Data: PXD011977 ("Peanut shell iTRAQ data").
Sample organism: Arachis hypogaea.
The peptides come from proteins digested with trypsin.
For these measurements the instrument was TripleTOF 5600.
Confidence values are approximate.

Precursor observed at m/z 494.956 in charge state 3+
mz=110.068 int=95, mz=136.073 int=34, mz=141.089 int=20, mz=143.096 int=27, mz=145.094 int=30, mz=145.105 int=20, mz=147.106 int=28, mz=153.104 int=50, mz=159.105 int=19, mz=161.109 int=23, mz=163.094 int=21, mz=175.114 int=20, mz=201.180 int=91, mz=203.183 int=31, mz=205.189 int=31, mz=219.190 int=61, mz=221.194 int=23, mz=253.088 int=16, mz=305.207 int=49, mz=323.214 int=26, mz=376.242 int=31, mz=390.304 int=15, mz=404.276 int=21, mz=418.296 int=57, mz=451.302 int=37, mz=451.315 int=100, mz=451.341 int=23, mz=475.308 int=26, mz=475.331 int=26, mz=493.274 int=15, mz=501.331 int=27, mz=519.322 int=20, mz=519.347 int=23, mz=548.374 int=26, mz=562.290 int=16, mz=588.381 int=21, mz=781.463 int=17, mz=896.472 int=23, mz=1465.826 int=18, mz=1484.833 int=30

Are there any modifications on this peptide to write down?
Yes. Reportable: an iTRAQ 8-plex tag on the N-terminus and an iTRAQ 8-plex tag on K7.

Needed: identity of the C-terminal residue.
Lysine (K).

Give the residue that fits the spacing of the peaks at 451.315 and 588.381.
The residue matching the gap of 137.066 is histidine (H), residue mass 137.059.

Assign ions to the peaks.
y1 = 451.32; y2 = 588.38; b1 = 418.30; b2 = 519.35; b2-H2O = 501.33; a1 = 390.30

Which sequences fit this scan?
(itraq8)-LTFNDHK(itraq8)
Certainty: confident, 99%

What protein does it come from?
MD-2-related lipid-recognition domain-containing protein (Ahy_B07g088295, A0A444YE33), residues 132 to 138.